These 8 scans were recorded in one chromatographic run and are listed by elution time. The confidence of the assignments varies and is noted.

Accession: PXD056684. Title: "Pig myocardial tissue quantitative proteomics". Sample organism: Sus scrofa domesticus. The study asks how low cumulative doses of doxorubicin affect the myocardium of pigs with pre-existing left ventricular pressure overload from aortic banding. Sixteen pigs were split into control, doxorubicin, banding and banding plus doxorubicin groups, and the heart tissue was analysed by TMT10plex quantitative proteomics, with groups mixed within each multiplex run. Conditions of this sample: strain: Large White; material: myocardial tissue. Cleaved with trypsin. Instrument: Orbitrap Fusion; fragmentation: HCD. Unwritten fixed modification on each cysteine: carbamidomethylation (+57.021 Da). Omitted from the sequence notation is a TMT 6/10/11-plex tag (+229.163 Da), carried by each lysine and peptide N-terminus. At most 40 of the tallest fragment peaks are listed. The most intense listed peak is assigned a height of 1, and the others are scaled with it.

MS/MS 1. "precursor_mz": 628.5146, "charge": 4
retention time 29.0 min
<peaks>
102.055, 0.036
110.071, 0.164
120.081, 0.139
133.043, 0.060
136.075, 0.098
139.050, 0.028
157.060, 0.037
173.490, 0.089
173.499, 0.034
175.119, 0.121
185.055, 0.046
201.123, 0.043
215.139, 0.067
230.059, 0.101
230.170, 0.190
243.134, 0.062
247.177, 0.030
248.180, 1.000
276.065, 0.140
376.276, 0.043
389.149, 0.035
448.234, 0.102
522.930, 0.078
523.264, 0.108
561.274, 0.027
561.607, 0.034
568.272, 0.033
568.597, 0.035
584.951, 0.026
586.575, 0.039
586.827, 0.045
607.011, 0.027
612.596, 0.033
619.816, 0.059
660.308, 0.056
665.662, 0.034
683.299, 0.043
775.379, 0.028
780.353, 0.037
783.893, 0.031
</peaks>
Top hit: unassigned

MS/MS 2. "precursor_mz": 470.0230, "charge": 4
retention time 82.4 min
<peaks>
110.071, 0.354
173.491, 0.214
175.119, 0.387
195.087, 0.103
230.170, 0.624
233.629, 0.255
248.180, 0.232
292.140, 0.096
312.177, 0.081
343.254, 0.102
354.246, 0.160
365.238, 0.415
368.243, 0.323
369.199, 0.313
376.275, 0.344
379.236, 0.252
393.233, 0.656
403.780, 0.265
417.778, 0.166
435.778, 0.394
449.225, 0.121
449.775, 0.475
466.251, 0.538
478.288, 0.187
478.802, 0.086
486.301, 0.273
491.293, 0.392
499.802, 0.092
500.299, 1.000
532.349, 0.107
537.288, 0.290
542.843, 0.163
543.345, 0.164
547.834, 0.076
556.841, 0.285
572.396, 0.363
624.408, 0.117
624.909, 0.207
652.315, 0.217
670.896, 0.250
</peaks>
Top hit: not identified

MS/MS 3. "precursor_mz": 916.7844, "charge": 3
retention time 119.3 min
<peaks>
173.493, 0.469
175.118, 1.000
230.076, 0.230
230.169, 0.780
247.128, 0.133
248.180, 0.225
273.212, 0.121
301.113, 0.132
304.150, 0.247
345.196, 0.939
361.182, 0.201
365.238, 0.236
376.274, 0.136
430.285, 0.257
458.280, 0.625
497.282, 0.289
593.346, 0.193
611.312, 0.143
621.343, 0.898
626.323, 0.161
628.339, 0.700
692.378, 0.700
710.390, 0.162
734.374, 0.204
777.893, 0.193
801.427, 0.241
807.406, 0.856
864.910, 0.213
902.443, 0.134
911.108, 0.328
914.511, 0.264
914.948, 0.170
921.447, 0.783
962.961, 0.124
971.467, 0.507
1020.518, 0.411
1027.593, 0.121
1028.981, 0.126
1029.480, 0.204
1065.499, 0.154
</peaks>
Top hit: EVYNQMTARQFRGDPSYDSVR
ID confidence: doubtful
Peak identities: y1 = 175.118, cleaved tag = 230.169, a2 = 430.285, b2 = 458.280, a3 = 593.346, b3 = 621.343, precursor-NH3+++ = 911.108

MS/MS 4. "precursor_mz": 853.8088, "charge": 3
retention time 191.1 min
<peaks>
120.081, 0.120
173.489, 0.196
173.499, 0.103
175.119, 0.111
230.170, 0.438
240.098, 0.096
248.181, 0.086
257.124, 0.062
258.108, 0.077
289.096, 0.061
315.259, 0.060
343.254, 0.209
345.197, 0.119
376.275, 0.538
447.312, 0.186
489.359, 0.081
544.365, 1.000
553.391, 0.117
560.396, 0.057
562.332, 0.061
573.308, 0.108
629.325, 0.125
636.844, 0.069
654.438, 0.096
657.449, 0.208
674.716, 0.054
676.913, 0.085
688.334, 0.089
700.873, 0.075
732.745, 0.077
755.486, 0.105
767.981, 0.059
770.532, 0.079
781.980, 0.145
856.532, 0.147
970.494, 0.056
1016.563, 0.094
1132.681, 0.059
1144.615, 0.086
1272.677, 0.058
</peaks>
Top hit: no confident match
Seems to contain ions of: LPLTTTCQQQMQELLPAK [z=3] - y1 = 376.275, y2 = 447.312, y3 = 544.365, b3 = 553.391, b4 = 654.438, y4 = 657.449, b5 = 755.486, y5 = 770.532, b6 = 856.532, b7 = 1016.563, b9 = 1272.677

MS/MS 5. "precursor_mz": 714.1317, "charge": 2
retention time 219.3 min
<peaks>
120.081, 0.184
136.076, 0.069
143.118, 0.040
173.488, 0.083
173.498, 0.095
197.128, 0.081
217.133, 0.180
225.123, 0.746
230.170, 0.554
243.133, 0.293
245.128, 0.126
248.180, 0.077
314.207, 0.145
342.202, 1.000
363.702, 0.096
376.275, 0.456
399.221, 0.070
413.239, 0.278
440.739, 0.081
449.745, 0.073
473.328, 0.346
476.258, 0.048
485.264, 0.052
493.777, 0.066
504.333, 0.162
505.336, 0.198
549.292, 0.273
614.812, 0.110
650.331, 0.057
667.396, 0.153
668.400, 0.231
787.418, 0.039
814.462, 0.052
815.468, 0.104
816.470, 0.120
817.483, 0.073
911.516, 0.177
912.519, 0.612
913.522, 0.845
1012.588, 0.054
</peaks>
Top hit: no reliable match

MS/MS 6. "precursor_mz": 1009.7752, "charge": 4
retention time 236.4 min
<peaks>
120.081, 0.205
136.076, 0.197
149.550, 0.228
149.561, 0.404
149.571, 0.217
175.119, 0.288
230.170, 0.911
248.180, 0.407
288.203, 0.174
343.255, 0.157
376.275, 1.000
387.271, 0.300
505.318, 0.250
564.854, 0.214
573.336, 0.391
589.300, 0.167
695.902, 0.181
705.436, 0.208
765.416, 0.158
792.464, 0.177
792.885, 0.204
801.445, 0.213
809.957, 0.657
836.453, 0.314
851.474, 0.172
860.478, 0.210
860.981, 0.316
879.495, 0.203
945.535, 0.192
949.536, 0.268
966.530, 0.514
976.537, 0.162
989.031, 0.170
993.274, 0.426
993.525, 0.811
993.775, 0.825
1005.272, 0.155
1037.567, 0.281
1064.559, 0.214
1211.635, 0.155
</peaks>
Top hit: not identified

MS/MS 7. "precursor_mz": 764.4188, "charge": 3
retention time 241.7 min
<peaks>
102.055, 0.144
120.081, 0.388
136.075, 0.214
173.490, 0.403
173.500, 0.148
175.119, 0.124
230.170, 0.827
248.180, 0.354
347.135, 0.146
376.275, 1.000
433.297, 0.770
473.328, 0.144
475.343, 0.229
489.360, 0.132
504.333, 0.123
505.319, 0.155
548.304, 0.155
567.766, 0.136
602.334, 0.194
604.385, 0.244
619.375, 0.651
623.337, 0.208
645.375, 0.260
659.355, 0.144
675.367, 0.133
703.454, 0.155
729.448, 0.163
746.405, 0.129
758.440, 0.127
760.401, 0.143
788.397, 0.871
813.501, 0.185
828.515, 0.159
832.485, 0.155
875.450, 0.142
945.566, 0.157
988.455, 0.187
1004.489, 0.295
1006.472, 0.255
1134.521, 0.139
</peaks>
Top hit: not identified

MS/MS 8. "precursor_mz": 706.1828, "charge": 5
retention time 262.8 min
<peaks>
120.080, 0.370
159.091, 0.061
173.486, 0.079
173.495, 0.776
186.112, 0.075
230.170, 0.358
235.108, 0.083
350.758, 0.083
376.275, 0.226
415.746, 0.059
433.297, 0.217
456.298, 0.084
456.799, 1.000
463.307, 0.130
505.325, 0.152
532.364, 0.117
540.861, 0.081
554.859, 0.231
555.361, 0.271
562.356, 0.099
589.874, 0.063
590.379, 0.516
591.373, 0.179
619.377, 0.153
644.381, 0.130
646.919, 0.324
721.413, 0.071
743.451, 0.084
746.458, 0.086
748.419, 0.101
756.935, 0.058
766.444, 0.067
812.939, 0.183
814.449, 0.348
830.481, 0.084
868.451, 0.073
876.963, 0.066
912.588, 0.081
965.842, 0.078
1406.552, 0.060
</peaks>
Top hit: unknown